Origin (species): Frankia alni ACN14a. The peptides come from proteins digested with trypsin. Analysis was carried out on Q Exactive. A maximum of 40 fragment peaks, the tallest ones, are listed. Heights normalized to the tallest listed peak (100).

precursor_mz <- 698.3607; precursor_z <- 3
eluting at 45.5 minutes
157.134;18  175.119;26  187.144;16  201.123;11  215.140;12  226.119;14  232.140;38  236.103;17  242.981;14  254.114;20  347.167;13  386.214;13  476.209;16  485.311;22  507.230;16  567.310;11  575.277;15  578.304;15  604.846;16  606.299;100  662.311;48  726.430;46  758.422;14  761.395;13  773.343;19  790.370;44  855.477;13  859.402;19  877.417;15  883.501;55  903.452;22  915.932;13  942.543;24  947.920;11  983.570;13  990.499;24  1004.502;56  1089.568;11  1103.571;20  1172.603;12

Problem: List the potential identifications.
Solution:
1) HGSGPAVPSSLVTLQSVEDGR (confidence 0.99)

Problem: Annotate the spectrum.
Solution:
- 175.119: y_1
- 187.144: TL-CO internal
- 201.123: SL internal
- 215.140: TL internal
- 226.119: GPA internal
- 232.140: y_2
- 347.167: y_3
- 476.209: y_4
- 507.230: b_6
- 575.277: y_5
- 578.304: a_7
- 606.299: b_7
- 662.311: y_6
- 773.343: y_7-NH3
- 859.402: b_10-H2O
- 877.417: b_10
- 903.452: y_8
- 990.499: b_11
- 1004.502: y_9
- 1089.568: b_12
- 1103.571: y_10
- 1172.603: b_13-H2O
Likely interfering peptide: RGLSVGVVDPQKEPFPLPR [z=3] - y_6 726.430, y_7 855.477, b_9 883.501, y_8 983.570